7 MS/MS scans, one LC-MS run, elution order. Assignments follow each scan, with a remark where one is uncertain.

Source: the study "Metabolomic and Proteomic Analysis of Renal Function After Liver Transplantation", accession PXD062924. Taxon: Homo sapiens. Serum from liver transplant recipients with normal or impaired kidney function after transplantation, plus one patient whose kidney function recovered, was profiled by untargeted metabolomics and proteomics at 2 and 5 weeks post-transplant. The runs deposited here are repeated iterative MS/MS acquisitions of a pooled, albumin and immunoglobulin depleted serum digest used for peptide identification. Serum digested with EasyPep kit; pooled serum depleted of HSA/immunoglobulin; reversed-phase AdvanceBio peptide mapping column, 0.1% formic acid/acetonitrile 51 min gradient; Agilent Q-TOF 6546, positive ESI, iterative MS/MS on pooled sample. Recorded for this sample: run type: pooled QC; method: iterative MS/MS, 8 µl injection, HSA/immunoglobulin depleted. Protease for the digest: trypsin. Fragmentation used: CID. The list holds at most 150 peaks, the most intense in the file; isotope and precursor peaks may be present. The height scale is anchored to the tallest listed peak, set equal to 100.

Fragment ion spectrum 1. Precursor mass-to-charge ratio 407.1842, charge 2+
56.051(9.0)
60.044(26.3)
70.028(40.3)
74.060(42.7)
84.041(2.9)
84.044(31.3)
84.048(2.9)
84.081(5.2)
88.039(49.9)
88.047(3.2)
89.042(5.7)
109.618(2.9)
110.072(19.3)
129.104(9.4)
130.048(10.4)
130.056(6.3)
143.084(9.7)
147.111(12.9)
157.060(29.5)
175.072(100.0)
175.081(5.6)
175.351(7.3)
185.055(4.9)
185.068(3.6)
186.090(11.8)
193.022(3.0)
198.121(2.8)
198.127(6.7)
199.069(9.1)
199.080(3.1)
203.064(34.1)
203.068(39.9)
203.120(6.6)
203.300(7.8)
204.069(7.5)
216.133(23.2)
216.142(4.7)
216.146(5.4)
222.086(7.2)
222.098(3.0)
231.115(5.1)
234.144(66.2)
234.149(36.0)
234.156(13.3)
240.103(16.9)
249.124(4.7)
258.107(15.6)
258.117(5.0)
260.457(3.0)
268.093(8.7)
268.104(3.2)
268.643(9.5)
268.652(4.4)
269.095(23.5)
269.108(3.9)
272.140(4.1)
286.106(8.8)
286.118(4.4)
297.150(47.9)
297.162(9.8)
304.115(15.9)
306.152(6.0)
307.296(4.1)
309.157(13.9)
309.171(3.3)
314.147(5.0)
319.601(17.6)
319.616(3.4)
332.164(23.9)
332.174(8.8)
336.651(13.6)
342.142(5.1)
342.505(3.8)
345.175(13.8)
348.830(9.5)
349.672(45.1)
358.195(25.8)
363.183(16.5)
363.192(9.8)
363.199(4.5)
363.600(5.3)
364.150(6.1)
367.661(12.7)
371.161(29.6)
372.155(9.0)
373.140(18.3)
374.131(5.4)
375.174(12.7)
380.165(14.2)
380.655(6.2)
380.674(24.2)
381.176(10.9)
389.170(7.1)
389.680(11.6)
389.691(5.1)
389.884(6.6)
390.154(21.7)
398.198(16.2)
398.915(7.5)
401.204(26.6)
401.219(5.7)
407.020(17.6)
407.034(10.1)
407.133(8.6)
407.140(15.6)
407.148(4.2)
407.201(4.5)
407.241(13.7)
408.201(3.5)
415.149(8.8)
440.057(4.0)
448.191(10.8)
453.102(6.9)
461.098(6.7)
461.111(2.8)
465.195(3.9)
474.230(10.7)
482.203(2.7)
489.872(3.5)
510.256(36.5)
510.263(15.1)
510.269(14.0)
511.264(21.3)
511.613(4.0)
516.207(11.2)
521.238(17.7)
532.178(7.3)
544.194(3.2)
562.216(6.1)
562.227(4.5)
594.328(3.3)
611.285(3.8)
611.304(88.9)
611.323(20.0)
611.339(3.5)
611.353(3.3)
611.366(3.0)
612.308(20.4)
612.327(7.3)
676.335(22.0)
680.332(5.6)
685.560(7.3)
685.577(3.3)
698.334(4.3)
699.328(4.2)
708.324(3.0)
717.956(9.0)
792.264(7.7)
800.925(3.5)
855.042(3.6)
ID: DSTFESK (prob. 0.99)
Mods: none
Molecular formula: C34H52N8O15
Source protein: Fibrinogen alpha chain (FGA, P02671)
Residues: 593-599
Termini: one end was not made by the enzyme
Stretches of unproven order: none
Peaks accounted for: y1 (147.111), y2 (234.144), y3 (363.192), y4 (510.256), y5 (611.304), y5(2+) (306.152), y6 (698.334), y6(2+) (349.672), b2 (203.068), b3 (304.115), y1-H2O (129.104), y2-H2O (216.133), y3-H2O (345.175), y5-H2O(2+) (297.150), y6-H2O (680.332), b2-H2O (185.055), b3-H2O (286.106), b5-H2O (562.216), a1 (88.039), a2 (175.072), int(FES) (364.150), int(STFE) (465.195), imm. S (60.044), imm. T (74.060), imm. E-H2O (84.044), imm. K-NH3 (84.081), a1 iso1 (89.042)

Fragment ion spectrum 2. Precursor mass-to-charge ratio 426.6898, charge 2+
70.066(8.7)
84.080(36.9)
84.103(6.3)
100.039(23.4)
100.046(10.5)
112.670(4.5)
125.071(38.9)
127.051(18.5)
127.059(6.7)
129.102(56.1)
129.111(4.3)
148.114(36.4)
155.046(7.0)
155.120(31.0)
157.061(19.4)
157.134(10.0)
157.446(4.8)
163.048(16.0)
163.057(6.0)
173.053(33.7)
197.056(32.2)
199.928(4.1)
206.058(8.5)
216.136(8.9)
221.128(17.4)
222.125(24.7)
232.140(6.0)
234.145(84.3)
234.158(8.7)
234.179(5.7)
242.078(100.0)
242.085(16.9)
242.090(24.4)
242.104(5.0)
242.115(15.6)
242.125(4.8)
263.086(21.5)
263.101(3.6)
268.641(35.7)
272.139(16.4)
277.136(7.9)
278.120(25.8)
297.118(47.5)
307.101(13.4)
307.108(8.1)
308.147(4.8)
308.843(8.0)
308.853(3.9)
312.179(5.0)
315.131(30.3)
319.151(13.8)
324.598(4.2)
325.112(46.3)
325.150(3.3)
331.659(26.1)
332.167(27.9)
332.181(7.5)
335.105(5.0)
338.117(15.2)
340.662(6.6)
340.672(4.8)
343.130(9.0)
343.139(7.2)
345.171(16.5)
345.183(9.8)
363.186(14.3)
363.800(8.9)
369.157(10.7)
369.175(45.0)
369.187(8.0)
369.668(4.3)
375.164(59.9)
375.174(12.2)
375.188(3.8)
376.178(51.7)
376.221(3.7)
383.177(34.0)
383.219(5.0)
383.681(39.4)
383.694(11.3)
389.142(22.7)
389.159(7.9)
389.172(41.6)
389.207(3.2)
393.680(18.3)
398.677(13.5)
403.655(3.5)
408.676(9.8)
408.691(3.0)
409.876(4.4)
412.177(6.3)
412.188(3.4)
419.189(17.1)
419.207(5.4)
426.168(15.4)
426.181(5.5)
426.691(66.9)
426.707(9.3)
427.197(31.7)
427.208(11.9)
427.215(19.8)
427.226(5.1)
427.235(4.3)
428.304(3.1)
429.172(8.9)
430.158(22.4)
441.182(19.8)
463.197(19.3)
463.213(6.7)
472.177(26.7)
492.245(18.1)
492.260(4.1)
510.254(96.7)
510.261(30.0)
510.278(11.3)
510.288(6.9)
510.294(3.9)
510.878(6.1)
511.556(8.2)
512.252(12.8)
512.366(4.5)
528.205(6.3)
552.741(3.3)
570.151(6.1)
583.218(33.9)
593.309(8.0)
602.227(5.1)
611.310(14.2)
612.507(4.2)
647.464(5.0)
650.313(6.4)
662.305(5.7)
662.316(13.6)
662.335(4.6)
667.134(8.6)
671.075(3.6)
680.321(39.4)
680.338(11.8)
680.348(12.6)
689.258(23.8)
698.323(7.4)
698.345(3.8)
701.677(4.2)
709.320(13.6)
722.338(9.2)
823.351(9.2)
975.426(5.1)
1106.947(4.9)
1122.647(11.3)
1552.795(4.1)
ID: GDS[Dehydrated]TFESK (prob. 0.60); or GDST[Dehydrated]FESK (prob. 0.25)
The peaks do not settle the modification site.
Source protein: Fibrinogen alpha chain (FGA, P02671)
Residues: 592-599
Peaks accounted for (first sequence): y2 (234.145), y3 (363.186), y4 (510.254), y5 (611.310), y6 (680.321), y6(2+) (340.662), b2 (173.053), b3 (242.078), b4 (343.130), y1-H2O (129.102), y2-H2O (216.136), y3-H2O (345.171), y4-H2O (492.245), y6-H2O (662.316), y6-H2O(2+) (331.659), y7-H2O(2+) (389.172), b2-H2O (155.046), b4-H2O (325.112), b5-H2O (472.177), a4 (315.131), prec(2+) (426.691), imm. K-NH3 (84.080), prec(2+) iso1 (427.197)

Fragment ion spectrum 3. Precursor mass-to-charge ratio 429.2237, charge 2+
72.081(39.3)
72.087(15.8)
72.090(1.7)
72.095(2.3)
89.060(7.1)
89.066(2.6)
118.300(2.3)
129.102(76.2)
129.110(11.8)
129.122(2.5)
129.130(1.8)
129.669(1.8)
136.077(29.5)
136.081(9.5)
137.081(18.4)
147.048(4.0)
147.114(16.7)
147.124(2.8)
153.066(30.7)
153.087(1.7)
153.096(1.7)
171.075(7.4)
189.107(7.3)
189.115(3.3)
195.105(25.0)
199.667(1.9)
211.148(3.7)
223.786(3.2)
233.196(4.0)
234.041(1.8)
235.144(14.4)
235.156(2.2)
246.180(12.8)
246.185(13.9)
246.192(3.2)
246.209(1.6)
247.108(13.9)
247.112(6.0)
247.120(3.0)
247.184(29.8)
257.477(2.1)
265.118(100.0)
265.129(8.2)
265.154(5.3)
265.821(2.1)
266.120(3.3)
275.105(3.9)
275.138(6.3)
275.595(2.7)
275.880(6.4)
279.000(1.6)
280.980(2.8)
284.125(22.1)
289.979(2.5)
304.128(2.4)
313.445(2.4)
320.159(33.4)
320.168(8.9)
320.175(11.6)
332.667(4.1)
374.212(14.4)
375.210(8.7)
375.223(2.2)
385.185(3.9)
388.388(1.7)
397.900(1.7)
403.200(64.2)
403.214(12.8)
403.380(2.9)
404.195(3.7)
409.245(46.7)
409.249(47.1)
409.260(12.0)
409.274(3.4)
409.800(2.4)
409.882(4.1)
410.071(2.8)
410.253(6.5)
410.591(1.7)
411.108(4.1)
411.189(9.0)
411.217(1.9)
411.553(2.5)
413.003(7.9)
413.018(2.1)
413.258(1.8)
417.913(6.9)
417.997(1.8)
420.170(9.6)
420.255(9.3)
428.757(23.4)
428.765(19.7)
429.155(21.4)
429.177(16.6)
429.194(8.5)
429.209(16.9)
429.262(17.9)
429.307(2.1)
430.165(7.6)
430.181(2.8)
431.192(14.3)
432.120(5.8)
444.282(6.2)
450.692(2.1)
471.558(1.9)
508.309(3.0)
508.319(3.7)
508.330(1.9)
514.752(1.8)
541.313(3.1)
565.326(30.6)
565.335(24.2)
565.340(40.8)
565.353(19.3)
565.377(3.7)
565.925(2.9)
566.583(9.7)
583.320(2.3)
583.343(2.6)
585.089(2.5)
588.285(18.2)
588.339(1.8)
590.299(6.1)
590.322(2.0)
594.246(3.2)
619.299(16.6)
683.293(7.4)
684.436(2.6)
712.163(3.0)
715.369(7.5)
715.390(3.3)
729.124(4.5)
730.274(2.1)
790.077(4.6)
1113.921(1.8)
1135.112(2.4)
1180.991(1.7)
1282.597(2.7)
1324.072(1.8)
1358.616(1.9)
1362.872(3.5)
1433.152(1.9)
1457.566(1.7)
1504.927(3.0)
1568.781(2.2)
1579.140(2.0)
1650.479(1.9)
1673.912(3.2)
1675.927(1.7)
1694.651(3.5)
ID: EYGVYVK (prob. 0.85)
Mods: none
Molecular formula: C41H60N8O12
Termini: one end was not made by the enzyme
Stretches of unproven order: E1-Y2
Peaks accounted for: y1 (147.114), y2 (246.180), y3 (409.245), y4 (508.309), y5 (565.335), y1-H2O (129.102), b2-H2O (275.105), b4-H2O (431.192), b5-H2O (594.246), a2 (265.118), int(YGV) (320.159), imm. V (72.081), imm. Y (136.077)

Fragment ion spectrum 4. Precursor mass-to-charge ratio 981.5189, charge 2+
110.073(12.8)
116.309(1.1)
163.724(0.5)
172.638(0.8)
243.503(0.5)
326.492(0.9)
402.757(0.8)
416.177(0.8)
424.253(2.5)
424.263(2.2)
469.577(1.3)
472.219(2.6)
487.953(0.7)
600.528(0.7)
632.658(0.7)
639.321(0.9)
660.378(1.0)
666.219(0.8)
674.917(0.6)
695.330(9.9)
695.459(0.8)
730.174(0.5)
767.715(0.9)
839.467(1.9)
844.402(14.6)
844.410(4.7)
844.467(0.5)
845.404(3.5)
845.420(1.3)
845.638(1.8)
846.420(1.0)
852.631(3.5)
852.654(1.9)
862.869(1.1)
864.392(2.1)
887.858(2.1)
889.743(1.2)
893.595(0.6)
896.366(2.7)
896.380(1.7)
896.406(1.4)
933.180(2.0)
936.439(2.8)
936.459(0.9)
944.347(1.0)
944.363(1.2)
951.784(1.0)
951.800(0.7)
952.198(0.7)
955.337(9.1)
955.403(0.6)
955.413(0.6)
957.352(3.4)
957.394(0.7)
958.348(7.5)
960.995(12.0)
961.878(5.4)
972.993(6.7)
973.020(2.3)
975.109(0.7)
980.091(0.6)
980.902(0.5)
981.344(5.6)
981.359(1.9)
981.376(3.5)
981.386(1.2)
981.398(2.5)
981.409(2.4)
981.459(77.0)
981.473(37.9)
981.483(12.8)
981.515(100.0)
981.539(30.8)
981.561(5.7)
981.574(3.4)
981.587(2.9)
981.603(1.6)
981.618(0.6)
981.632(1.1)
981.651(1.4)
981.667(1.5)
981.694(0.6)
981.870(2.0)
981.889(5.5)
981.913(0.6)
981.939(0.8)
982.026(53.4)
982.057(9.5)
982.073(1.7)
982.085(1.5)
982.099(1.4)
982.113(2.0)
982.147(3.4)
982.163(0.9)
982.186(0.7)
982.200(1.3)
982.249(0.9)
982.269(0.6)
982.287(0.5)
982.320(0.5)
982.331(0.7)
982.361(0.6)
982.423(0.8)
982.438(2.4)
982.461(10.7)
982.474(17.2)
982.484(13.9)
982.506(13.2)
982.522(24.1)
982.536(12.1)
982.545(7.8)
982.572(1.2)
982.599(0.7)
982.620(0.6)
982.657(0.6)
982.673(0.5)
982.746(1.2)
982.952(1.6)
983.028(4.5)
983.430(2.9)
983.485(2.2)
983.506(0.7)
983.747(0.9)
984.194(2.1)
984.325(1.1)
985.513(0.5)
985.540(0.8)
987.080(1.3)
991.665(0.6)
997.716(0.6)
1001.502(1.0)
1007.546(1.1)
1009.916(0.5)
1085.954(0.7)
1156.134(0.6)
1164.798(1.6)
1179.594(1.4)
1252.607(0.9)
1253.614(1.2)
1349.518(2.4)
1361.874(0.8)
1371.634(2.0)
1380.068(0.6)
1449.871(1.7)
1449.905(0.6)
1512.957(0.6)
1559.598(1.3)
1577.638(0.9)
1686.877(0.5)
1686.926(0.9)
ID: not identified

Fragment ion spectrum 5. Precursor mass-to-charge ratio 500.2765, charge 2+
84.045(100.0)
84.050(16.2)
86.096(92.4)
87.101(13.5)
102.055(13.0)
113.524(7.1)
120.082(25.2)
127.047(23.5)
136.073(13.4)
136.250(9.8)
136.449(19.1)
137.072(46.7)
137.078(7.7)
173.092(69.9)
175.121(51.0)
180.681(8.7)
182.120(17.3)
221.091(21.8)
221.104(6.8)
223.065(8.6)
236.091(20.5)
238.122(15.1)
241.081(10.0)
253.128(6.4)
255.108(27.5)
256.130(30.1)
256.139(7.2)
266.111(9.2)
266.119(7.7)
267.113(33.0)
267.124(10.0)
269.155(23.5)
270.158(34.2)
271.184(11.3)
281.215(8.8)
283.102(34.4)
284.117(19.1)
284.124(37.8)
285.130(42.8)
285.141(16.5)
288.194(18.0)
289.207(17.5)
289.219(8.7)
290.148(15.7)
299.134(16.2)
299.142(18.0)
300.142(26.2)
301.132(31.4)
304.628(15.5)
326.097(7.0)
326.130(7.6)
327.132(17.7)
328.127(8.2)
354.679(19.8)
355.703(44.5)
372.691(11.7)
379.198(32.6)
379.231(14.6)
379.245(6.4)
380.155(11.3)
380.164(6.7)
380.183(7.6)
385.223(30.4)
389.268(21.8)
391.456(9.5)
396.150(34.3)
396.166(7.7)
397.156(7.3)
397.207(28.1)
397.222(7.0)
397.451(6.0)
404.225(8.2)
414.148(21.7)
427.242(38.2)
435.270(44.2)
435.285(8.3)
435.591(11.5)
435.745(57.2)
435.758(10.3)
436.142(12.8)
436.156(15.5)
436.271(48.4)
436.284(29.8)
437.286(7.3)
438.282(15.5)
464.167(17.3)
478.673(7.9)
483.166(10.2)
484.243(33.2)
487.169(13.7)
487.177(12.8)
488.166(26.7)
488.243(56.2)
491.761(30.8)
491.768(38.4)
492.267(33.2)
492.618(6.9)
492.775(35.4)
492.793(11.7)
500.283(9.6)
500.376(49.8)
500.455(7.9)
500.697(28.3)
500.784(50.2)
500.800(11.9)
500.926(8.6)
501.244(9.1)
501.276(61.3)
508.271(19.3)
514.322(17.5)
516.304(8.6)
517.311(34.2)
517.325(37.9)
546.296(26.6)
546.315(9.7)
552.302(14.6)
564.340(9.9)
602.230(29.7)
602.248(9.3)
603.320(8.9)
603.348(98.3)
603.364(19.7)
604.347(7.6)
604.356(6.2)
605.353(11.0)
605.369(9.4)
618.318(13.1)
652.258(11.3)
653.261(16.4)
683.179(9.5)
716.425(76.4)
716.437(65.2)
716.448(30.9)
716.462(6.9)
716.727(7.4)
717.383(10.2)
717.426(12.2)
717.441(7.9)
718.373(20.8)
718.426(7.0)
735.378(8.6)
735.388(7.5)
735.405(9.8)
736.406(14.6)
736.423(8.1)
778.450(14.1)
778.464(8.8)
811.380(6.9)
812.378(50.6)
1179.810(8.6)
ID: [Delta:H(2)C(2)]-EQLSLLDR (prob. 0.65)
Peaks accounted for: y1 (175.121), y2 (290.148), y5 (603.348), y6 (716.425), b2 (284.124), b3 (397.207), b4 (484.243), y3-H2O (385.223), b2-H2O (266.111), b3-H2O (379.198), b3-NH3 (380.183), a2 (256.130), prec-NH3(2+) (491.761), imm. E-H2O (84.045), imm. L/I (86.096), imm. E (102.055), imm. L/I iso1 (87.101), prec-NH3(2+) iso1 (492.267), y5 iso1 (604.347), y5 iso1 (604.356)

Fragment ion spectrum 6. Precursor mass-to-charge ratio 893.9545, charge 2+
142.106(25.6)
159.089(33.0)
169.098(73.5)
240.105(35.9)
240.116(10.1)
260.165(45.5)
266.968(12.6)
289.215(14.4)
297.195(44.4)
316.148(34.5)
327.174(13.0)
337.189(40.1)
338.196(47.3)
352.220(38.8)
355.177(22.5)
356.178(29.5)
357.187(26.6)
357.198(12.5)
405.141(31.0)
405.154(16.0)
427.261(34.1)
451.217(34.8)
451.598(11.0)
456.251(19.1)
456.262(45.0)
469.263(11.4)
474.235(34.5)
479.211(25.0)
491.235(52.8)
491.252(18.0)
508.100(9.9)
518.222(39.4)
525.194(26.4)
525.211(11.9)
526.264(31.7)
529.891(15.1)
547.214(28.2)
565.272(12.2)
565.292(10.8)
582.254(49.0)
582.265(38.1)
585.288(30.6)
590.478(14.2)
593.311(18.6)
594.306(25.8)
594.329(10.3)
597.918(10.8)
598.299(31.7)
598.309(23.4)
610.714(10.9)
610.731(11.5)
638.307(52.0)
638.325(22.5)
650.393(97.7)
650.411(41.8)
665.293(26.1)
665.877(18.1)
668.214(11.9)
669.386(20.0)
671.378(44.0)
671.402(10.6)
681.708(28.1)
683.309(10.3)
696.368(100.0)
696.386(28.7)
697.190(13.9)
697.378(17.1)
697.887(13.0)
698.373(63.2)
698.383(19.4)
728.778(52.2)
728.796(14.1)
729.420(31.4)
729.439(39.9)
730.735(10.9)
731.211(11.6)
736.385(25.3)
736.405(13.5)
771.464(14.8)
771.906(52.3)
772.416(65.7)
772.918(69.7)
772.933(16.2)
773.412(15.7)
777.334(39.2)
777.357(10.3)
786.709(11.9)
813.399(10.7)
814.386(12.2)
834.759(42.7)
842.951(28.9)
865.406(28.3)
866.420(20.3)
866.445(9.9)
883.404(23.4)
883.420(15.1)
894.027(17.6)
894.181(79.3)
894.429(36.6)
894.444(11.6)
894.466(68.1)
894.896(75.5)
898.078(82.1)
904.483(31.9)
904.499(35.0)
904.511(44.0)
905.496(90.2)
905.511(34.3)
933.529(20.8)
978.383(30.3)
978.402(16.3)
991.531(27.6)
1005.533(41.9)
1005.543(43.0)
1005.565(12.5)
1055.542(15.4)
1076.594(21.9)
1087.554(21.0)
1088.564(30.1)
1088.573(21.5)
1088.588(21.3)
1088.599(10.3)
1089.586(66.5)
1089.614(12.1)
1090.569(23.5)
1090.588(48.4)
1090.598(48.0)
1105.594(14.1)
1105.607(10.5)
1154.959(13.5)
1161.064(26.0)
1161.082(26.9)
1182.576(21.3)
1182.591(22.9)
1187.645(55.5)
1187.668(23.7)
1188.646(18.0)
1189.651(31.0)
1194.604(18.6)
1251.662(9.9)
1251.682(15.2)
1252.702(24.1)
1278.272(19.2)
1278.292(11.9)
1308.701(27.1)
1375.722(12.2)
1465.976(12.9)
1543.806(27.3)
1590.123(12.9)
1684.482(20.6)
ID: SLDYGFVTPLTSMSIR (prob. 0.80)
Peaks accounted for: y5 (593.311), y8 (904.499), y9 (1005.543), y11 (1251.682), y12 (1308.701), y13(2+) (736.385), b3 (316.148), b4 (479.211), b6 (683.309), b8 (883.420), b11 (1194.604), b5-H2O (518.222), b6-H2O (665.293), b8-H2O (865.406), a4 (451.217)

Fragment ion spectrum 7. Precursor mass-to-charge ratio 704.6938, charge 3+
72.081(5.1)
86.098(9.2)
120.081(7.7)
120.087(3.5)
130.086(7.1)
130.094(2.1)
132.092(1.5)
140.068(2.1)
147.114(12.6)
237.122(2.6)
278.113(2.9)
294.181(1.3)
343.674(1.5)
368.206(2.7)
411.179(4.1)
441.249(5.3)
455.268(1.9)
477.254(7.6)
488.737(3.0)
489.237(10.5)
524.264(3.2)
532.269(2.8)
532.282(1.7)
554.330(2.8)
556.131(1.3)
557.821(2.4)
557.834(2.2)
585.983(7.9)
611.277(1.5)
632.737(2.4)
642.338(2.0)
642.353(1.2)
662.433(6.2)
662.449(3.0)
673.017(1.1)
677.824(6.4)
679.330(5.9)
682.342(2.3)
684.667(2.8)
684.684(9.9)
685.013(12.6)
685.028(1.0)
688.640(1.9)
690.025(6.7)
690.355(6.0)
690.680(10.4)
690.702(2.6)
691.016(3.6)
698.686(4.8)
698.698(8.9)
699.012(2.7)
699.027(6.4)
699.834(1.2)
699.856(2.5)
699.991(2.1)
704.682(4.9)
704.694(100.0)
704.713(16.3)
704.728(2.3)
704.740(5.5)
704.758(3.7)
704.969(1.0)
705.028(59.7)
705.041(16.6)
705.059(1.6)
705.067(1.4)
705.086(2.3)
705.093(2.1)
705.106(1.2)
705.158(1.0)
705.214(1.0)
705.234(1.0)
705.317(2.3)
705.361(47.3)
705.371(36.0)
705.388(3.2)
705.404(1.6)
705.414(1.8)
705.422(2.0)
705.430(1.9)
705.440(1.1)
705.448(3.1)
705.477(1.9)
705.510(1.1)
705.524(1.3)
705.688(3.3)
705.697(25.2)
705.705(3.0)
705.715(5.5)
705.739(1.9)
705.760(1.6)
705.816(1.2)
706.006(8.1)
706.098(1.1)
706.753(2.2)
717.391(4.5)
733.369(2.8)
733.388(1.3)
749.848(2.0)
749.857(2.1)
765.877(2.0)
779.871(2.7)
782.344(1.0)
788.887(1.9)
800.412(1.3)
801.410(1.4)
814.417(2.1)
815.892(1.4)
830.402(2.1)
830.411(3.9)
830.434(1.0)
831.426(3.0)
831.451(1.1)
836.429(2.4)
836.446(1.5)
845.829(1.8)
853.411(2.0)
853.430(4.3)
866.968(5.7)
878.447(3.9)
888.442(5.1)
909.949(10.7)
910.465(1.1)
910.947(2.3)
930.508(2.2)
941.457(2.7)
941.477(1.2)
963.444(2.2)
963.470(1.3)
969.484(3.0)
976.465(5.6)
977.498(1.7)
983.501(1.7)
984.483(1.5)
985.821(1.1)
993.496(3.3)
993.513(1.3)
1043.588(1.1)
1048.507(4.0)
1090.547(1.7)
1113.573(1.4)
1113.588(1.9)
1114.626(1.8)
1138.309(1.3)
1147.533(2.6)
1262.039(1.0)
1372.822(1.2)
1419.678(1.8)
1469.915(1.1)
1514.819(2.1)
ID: ELDRDTVFALVNYIFFK with a sodium ion in place of a proton (+21.982 Da) (unlocalised) (prob. 0.90)
Source protein: Alpha-1-antitrypsin (SERPINA1, P01009)
Residues: 199-215
Peaks accounted for: y1 (147.114), y2 (294.181), y3 (441.249), y4 (554.330), y5 (717.391), y6 (831.426), y7 (930.508), y8 (1043.588), y9 (1114.626), y9(2+) (557.821), y14(2+) (866.968), b13(2+) (779.871), b14(2+) (836.429), b15(2+) (909.949), b16(2+) (983.501), y1-NH3 (130.086), y6-NH3 (814.417), a2 (237.122), prec-H2O(3+) (698.698), prec(3+) (704.694), imm. V (72.081), imm. L/I (86.098), imm. F (120.081), prec-H2O(3+) iso1 (699.027)